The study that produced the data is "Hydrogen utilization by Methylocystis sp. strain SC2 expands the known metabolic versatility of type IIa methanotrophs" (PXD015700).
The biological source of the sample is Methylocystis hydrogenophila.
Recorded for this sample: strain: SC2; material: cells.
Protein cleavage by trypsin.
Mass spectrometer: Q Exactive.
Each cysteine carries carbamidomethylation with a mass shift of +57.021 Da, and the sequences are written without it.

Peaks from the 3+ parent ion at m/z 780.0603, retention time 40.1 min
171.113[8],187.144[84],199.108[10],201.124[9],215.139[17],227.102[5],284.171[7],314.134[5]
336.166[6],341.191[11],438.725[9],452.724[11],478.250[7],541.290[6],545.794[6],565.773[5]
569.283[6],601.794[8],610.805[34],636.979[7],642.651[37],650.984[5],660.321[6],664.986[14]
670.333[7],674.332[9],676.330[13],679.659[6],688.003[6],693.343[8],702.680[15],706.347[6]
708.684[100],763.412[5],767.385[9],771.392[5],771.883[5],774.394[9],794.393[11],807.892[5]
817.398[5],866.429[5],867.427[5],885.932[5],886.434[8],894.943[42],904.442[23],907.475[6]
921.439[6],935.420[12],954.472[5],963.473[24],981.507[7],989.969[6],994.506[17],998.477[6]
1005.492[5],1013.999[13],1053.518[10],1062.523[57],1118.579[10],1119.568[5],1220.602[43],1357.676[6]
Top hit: TLPTHGVQFHPESITSQHGHK - very high, 99%
Mods: none | Bond coverage: 14 of 20 | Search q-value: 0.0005 | Order not fixed by the main ion series: T1-L2, V7-F9, P11-E12, S16-Q17, H20-K21
Labelled peaks: 171.11 = PT-CO internal, 187.14 = a2, 199.11 = PT internal, 201.12 = SI internal, 215.14 = b2, 227.10 = PE internal, 284.17 = y2, 314.13 = PES internal, 336.17 = PTH internal, 341.19 = y3, 478.25 = y4, 601.79 = y11-H2O++, 610.81 = y11++, 670.33 = y12-H2O++, 676.33 = y18+++, 693.34 = y6, 708.68 = y19+++, 774.39 = p-NH3+++, 794.39 = y7, 807.89 = y14-H2O++, 866.43 = y15++, 885.93 = y16-H2O++, 886.43 = y16-NH3++, 894.94 = y16++, 907.48 = y8, 954.47 = y17-H2O++, 963.47 = y17++, 981.51 = b9, 994.51 = y9, 1005.49 = y18-NH3++, 1014.00 = y18++, 1053.52 = y19-H2O++, 1062.52 = y19++, 1118.58 = b10, 1220.60 = y11, 1357.68 = y12